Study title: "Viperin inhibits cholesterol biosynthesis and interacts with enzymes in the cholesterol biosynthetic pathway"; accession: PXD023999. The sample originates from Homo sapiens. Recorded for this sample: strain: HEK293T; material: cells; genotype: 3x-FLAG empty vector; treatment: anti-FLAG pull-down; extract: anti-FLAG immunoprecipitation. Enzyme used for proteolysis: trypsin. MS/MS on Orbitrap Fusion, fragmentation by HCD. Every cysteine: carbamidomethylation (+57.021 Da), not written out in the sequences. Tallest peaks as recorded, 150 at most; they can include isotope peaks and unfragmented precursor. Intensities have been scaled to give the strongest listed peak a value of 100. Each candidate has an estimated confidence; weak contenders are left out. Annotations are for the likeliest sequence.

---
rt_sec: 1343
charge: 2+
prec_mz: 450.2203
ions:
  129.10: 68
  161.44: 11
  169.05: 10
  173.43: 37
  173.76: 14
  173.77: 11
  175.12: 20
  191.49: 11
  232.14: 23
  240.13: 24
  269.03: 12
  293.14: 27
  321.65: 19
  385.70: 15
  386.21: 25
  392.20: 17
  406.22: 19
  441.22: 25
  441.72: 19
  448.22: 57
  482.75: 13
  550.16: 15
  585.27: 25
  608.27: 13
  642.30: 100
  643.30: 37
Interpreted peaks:
m/z 175.12: y1
m/z 232.14: y2
m/z 448.22: y4
m/z 585.27: y5
m/z 293.14: y5++
m/z 642.30: y6
m/z 321.65: y6++
m/z 385.70: y7++
m/z 240.13: b2-H2O
m/z 441.22: precursor-H2O++
m/z 441.72: precursor-H2O++ iso1
m/z 643.30: y6 iso1
Suggested sequence: EKGHSEGR (very high, 99%)
Chemical formula: C35H58N14O14
Theoretical neutral mass: 898.4257 Da
Error: +0.4 ppm
Matched intensity: 59%
Bonds covered: 6 of 7
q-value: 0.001
Source protein: BRCA1-A complex subunit RAP80 (UIMC1, Q96RL1)
Location: 617-624
Species: Homo sapiens
Observed mass: 898.426 Da
Order not shown by the fragments: S5-E6